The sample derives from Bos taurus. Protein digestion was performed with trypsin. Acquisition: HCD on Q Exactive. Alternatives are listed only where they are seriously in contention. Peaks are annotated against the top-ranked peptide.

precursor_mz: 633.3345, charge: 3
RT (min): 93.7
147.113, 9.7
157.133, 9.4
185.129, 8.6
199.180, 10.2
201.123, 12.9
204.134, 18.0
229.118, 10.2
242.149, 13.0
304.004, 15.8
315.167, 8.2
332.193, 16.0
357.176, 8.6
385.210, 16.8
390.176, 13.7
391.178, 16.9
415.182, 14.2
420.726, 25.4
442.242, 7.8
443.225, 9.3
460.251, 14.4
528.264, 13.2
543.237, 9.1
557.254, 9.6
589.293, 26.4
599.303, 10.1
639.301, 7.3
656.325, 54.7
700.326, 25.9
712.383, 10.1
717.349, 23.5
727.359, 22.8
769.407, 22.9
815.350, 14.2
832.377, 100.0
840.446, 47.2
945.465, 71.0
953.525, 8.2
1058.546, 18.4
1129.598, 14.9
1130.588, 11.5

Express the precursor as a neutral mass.
Neutral mass = 3 × (m/z − 1.00728) = 1896.982 Da.

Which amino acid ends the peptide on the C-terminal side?
Residue: lysine (K).

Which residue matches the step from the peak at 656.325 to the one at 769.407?
For a gap of 113.082, the match is leucine or isoleucine (L/I), with residue mass 113.084.

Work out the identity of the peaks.
147.11	y1
204.13	y2
332.19	y3
460.25	y4
589.29	y5
717.35	y6
832.38	y7
945.47	y8
1058.55	y9
242.15	b2
557.25	b5
656.33	b6
769.41	b7
840.45	b8
953.53	b9
315.17	y3-17
442.24	y4-18
443.23	y4-17
700.33	y6-17
815.35	y7-17
639.30	b6-17
157.13	internal IA-28
185.13	internal IA
201.12	internal EV-28
229.12	internal EV
357.18	internal LDQ
415.18	internal ADEV

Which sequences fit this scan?
IQADEVIAILDQEQQGK (confident)

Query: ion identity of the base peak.
You are looking at y7 at m/z 832.377, which corresponds to the last 7 residues (DQEQQGK), charge 1+.

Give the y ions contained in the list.
y1, y2, y3, y4, y5, y6, y7, y8 and y9.